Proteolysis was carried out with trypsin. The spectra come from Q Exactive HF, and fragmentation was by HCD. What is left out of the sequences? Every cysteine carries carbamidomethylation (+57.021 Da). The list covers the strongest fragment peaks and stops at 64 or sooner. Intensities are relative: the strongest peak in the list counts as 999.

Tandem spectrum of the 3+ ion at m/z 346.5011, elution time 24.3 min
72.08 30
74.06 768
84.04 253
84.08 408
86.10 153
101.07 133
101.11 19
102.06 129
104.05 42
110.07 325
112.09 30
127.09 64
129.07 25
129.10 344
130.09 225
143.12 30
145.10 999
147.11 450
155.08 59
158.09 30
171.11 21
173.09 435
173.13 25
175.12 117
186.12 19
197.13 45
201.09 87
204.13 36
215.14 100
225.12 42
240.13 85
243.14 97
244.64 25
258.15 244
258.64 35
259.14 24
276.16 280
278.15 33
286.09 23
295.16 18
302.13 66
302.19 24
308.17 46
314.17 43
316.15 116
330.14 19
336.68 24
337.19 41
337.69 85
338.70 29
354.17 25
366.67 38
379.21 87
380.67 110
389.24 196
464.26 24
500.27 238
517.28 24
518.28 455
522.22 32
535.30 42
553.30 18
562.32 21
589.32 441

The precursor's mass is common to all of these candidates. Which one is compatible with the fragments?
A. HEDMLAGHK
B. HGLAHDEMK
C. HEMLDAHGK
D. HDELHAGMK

B; HGLAHDEMK. The matched b and y ions number 2 for A, 10 for B, 3 for C and 4 for D.

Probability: 0.99
What each peak is:
y1^2+ 74.06
y1 147.11
immonium K-17 84.08
y1-18 129.10
immonium H 110.07
immonium E-18 84.04
y1-17 130.09
immonium L/I 86.10
immonium E 102.06
b6^2+ 316.15
b7^2+ 380.67
b4 379.21
b3 308.17
immonium M 104.05
b5^2+ 258.64
y2 278.15
y4 522.22
immonium K 101.11
y5^2+ 330.14